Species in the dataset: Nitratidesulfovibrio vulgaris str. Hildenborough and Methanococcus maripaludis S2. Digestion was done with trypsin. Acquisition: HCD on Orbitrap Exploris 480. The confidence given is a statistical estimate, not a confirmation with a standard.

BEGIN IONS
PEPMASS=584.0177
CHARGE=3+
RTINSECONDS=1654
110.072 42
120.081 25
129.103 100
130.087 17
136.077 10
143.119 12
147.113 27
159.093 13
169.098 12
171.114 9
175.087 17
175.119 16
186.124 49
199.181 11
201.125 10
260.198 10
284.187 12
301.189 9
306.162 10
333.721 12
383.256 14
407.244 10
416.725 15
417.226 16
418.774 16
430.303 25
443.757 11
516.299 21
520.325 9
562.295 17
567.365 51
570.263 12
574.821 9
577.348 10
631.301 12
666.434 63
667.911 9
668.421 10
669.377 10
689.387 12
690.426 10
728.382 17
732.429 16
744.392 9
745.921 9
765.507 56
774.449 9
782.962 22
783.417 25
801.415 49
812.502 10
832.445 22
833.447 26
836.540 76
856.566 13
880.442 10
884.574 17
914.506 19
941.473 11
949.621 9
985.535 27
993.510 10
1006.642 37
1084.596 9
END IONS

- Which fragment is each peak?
  129.103,y(1)-H2O
836.540,y(8)
666.434,y(6)
765.507,y(7)
567.365,y(5)
801.415,b(9)
186.124,b(2)
110.072,H immonium
1006.642,y(10)
147.113,y(1)
985.535,b(11)
783.417,b(9)-H2O
430.303,y(4)
782.962,y(16)(2+)
914.506,b(10)
130.087,y(1)-NH3
732.429,y(15)(2+)
418.774,y(8)(2+)
383.256,y(7)(2+)
284.187,y(5)(2+)
689.387,b(15)(2+)
631.301,b(7)
333.721,y(6)(2+)
143.119,GL-CO internal
169.098,b(2)-NH3
260.198,y(2)
407.244,AVVH internal
949.621,y(9)
774.449,y(16)-NH3(2+)
744.392,b(8)
1084.596,b(12)
171.114,GL internal
667.911,y(14)(2+)
745.921,b(16)(2+)

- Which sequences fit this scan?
  GKTEGTGLGLAVVHGIIK
How sure: 99%
Lower-ranked matches: none

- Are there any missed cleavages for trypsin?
  1 found, after K2.

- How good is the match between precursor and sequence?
  From the calculated m/z, 584.0122, an error of +9.4 ppm follows.

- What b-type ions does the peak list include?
  b2, b7, b8, b9, b10, b11, b12, b15 and b16.

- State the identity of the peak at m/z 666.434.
  The peak at m/z 666.434 is assigned to y(6), which represents the last 6 residues (VHGIIK), charge 1+.